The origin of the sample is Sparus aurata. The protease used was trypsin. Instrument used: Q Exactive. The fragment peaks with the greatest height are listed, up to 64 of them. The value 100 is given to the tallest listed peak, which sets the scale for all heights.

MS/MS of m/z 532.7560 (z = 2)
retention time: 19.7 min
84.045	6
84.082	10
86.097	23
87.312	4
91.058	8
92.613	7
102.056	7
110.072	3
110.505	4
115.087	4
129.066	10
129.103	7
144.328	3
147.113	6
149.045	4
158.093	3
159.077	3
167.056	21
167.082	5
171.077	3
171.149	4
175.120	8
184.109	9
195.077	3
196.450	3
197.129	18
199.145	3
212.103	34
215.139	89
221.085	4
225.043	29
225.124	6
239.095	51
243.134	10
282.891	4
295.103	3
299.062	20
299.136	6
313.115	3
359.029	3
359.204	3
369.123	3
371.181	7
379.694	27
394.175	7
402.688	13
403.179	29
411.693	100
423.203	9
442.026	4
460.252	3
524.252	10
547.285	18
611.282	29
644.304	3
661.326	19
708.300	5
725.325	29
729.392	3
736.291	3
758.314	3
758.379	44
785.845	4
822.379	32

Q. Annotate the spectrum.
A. y1 +R at 175.120 | y3 +TM(+15.99) at 423.203 | y4 +T at 524.252 | y5 +S at 611.282 | y6 +N at 725.325 | y7 +P at 822.379 | y7++ at 411.693 | b2 +EI at 243.134 | y1-NH3 at 158.093 | y3-CH4SO at 359.204 | y4-CH4SO at 460.252 | y5-CH4SO at 547.285 | y6-CH4SO at 661.326 | y6-NH3 at 708.300 | y7-CH4SO at 758.379 | y7-CH4SO++ at 379.694 | y7-H2O++ at 402.688 | y7-NH3++ at 403.179 | b2-H2O at 225.124 | a1 at 102.056 | a2 at 215.139 | internal-PN-CO at 184.109 | internal-PN at 212.103 | internal-PNS at 299.136 | Imm-E-H2O at 84.045 | Imm-L/I at 86.097

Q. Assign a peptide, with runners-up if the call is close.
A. EIPNSTTM(+15.99)R
Estimated probability: 99%
Could also be: n/a

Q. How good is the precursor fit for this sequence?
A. The mass error is +0.6 ppm, as the calculated m/z is 532.7557.

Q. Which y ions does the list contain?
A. y1, y3, y4, y5, y6 and y7.

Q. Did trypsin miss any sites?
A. It has none.